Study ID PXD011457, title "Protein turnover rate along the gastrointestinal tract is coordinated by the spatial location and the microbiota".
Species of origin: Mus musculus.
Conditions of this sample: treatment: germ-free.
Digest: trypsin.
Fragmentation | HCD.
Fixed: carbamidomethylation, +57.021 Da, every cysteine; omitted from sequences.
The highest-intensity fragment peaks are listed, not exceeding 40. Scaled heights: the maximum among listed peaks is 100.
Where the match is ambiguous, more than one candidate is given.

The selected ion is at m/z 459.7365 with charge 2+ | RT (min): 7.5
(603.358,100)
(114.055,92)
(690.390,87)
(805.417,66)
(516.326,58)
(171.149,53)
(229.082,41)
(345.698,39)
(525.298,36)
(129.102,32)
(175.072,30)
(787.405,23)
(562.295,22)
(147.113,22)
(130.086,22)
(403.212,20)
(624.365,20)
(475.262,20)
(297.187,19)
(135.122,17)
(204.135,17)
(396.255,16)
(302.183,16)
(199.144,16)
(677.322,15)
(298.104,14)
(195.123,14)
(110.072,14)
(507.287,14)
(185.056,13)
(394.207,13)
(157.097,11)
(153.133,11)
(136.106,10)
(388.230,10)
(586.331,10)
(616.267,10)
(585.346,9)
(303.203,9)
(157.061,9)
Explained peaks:
* 114.06 = b1
* 129.10 = y1-H2O
* 130.09 = y1-NH3
* 147.11 = y1
* 157.06 = internal-SS-H2O
* 157.10 = internal-VG
* 175.07 = internal-SS
* 204.14 = y2
* 229.08 = b2
* 298.10 = b3-H2O
* 302.18 = y6++
* 303.20 = y3
* 345.70 = y7++
* 394.21 = y8-H2O++
* 403.21 = y8++
* 516.33 = y5
* 585.35 = y6-H2O
* 586.33 = y6-NH3
* 603.36 = y6
* 616.27 = b6
* 690.39 = y7
* 787.41 = y8-H2O
* 805.42 = y8
Candidates, best first:
* [Acetyl]-ADSSGRVGK (almost certain)
Modifications: acetylation on the N-terminus
Formula: C36H63N13O15
Error: +1.9 ppm
Bond coverage: 7 of 8
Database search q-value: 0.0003
Protein match: Prefoldin subunit 2 (Pfdn2, O70591)
Position in protein: 2-10
Residues whose order the peaks leave open: G5-R6